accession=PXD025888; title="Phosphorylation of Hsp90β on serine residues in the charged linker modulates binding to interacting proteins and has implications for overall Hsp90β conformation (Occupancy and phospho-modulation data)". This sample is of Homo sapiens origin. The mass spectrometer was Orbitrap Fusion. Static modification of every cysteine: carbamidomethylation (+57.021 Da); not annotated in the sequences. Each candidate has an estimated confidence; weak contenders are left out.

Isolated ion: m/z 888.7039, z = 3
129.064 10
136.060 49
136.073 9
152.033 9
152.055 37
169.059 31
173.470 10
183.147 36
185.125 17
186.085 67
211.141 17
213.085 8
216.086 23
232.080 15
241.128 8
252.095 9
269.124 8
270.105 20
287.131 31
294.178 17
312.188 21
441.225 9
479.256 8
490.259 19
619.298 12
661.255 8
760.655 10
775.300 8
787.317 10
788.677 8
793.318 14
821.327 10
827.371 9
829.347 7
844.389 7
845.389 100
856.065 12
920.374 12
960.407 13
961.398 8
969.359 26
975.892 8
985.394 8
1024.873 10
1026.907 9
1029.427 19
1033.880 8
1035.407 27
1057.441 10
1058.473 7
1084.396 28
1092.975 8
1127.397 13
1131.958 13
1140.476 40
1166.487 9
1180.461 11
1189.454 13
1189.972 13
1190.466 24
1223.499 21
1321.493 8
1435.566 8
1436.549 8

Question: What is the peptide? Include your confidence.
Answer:
1. GQTPLTEGSEDLDGHS[Phospho]DPEESFAR[Label:13C(6)15N(4)] (0.99)

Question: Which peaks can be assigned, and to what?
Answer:
- b2-NH3, 169.059
- internal PL-CO, 183.147
- y1, 185.125
- b2, 186.085
- internal PL, 211.141
- internal DP, 213.085
- b3-H2O, 269.124
- b3-NH3, 270.105
- b3, 287.131
- internal TPL-H2O, 294.178
- internal TPL, 312.188
- internal PLTE, 441.225
- b5-H2O, 479.256
- y4, 490.259
- y5, 619.298
- y11(2+), 661.255
- y13(2+), 775.300
- y21(3+), 793.318
- y7-H2O, 827.371
- y7, 845.389
- y17-H3PO4(2+), 920.374
- y8, 960.407
- y8 isotope, 961.398
- y17(2+), 969.359
- y18-H2O(2+), 1024.873
- y9-H3PO4, 1029.427
- y18(2+), 1033.880
- y19-H3PO4(2+), 1035.407
- y19(2+), 1084.396
- y9, 1127.397
- y20-H2O(2+), 1131.958
- y21-H3PO4(2+), 1140.476
- y10-H3PO4, 1166.487
- y21-H2O(2+), 1180.461
- y21(2+), 1189.454
- y21(2+) isotope, 1189.972
- y21(2+) 2nd isotope, 1190.466
- y11-H3PO4, 1223.499
- y11, 1321.493